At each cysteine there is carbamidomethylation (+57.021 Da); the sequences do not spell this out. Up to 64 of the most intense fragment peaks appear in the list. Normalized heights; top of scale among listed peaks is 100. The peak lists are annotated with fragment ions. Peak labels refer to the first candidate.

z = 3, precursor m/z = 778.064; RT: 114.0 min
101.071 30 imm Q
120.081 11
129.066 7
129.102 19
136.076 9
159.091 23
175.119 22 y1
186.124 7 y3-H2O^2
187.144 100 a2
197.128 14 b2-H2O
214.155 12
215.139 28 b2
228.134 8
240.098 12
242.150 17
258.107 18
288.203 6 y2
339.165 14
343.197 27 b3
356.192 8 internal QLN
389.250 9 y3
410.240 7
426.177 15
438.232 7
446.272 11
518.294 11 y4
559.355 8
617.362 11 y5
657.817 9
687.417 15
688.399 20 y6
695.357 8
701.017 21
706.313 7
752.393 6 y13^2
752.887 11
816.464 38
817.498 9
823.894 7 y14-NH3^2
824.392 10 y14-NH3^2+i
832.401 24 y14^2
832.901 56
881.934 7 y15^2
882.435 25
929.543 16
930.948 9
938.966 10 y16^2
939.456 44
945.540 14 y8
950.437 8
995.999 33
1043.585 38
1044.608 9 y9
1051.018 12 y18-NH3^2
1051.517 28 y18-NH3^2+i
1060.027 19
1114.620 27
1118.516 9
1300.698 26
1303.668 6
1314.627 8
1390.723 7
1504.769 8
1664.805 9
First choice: TIQLNVCNSEEVEKAVETIR
Certainty: high, 99%
Competing matches: n/a
Theoretical neutral mass: 2331.1740 Da
Explained intensity: 39%
Backbone bonds with an ion: 14 of 19
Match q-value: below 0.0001
Protein: D-beta-hydroxybutyrate dehydrogenase, mitochondrial (Bdh1, Q80XN0)
Taxon: Mus musculus

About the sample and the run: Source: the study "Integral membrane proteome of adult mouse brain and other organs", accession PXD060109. The sample comes from Mus musculus. The sample: genotype: wild type; material: forebrain; extract: integral membrane fraction (carbonate-extracted); time: adult. Digested with trypsin.